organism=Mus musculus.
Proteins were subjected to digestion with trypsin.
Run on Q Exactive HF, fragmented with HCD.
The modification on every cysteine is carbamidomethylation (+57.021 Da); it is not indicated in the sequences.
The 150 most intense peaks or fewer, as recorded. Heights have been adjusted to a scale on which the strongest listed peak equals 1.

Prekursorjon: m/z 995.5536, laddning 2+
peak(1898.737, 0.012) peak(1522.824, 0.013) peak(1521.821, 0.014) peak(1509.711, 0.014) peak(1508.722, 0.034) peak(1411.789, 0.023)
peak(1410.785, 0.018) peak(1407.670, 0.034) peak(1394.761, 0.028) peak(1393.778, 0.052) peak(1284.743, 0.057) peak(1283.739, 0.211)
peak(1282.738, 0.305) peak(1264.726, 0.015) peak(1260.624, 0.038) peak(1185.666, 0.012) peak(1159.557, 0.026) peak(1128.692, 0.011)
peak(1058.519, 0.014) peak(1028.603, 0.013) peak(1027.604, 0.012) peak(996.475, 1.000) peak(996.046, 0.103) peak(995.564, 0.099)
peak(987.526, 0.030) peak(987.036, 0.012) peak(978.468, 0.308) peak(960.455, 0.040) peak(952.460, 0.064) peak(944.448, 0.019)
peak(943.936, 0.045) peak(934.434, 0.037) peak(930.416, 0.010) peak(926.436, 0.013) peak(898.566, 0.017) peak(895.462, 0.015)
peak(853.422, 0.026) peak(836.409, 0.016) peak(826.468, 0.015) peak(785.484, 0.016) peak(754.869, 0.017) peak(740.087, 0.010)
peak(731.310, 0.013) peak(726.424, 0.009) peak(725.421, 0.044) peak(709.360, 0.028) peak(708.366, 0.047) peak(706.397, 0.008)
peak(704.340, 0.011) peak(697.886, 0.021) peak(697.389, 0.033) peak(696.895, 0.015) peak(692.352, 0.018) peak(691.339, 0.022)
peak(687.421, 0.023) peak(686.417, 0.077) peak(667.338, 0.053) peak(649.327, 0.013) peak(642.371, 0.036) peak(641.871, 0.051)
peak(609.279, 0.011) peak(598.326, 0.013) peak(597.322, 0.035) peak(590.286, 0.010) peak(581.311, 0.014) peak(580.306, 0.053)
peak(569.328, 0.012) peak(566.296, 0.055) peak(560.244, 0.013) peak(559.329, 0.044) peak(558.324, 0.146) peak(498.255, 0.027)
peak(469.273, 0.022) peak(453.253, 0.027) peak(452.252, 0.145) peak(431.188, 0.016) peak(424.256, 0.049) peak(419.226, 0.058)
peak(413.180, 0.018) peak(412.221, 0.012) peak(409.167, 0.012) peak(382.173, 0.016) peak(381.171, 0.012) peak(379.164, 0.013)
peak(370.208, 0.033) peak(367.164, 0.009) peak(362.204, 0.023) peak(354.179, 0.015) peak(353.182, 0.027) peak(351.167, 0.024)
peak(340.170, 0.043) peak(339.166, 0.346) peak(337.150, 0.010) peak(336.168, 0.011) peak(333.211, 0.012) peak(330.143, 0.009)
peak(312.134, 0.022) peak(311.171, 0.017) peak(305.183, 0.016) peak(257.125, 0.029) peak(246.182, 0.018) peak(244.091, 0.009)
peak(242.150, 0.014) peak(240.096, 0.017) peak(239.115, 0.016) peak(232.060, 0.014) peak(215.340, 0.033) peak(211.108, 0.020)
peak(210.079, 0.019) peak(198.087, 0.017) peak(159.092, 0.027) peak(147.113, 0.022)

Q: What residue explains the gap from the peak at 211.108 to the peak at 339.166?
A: For a gap of 128.058, the match is glutamine (Q), with residue mass 128.059.

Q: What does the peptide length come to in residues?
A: 19 amino acid residues.

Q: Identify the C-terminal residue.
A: Lysine, written K.

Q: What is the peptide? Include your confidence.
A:
- (pyro)-QVQLQQPGTELVKPGASVK (0.99)

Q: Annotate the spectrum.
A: y1+ at 147.113 | b2+ at 211.108 | internal-QL at 242.150 | y2+ at 246.182 | internal-QQ at 257.125 | a3+ at 311.171 | y3+ at 333.211 | b3+ at 339.166 | b3+ isotope at 340.170 | internal-QQP at 354.179 | internal-QLQ at 370.208 | internal-PGASV at 412.221 | a4+ at 424.256 | b4+ at 452.252 | b4+ isotope at 453.253 | internal-VQLQ at 469.273 | internal-PGTEL at 498.255 | y6+ at 558.324 | y6+ isotope at 559.329 | b5+ at 580.306 | b5+ isotope at 581.311 | internal-PGTELV at 597.322 | internal-PGTELV isotope at 598.326 | y13++ at 641.871 | y13++ isotope at 642.371 | y7+ at 686.417 | y7+ isotope at 687.421 | b6-NH3+ at 691.339 | y14-H2O++ at 696.895 | y14-NH3++ at 697.389 | y14-NH3++ isotope at 697.886 | b6+ at 708.366 | y8+ at 785.484 | y16++ at 826.468 | y9+ at 898.566 | precursor-NH3++ at 987.036 | y10+ at 1027.604 | y10+ isotope at 1028.603 | y12+ at 1185.666 | y13-H2O+ at 1264.726 | y13+ at 1282.738 | y13+ isotope at 1283.739 | y13+ 2nd isotope at 1284.743 | y14-NH3+ at 1393.778 | y14+ at 1410.785 | y14+ isotope at 1411.789 | y15-NH3+ at 1521.821 | y15-NH3+ isotope at 1522.824

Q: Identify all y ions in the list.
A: y1, y2, y3, y6, y7, y8, y9, y10, y12, y13, y14 and y16.

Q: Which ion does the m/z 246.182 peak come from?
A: m/z 246.182: y2+, the last 2 residues (VK), charge 1+.

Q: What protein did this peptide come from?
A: Ig heavy chain V region 23 (P01748), residues 20 to 38; it is shared, with other genes numbering 2.

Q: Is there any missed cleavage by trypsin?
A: Missed sites: 0.